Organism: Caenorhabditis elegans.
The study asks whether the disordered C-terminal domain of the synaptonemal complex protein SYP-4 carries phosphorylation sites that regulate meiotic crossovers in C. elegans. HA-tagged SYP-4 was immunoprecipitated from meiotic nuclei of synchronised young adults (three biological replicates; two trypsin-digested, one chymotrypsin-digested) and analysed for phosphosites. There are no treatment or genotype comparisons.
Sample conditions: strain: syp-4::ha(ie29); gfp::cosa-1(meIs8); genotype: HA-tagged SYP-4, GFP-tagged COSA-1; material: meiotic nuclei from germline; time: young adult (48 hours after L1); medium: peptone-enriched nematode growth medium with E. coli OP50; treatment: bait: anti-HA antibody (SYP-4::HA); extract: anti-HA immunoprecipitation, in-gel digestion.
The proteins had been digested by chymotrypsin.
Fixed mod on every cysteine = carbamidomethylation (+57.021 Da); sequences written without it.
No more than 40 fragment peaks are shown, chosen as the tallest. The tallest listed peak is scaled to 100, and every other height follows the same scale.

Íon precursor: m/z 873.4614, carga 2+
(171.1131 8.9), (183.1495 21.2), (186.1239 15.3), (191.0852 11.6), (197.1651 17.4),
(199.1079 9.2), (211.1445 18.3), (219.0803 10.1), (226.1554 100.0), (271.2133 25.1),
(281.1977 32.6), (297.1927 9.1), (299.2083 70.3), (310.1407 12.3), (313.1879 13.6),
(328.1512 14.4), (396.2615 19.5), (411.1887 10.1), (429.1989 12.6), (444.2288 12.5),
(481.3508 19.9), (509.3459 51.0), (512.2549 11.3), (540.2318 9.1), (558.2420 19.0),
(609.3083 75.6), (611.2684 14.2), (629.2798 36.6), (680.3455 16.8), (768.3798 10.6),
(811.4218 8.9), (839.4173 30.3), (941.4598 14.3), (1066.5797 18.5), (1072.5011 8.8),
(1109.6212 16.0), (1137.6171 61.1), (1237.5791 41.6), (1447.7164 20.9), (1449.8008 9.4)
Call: KGIPLPTETEAPKSMF (confident, 99%)
Mods: none
Molecular formula: C79H128N18O24S
Calculated mass: 1744.9070 Da
Cleavages seen: 8 of 15
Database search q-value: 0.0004
Protein match: ATP synthase F(0) complex subunit B1, mitochondrial (asb-1, Q20053)
Protein positions: 47-62
Protein's organism: Caenorhabditis elegans
Order not shown by the fragments: K1-G2, P6-E10, K13-S14, M15-F16
Ion assignments: 171.1131 = int. GI; 183.1495 = int. IP-28; 186.1239 = b2; 191.0852 = int. SM-28; 199.1079 = int. PT; 211.1445 = int. IP; 219.0803 = int. SM; 226.1554 = int. PK; 271.2133 = a3; 281.1977 = b3-18; 297.1927 = int. APK; 299.2083 = b3; 310.1407 = int. PTE-18; 313.1879 = int. PKS; 328.1512 = int. PTE; 396.2615 = b4; 429.1989 = int. PTET; 444.2288 = int. PKSM; 481.3508 = a5; 509.3459 = b5; 512.2549 = y4; 558.2420 = int. PTETE; 609.3083 = y5; 629.2798 = int. PTETEA; 680.3455 = y6; 1066.5797 = b10; 1109.6212 = a11; 1137.6171 = b11; 1237.5791 = y11; 1447.7164 = y13; 1449.8008 = b14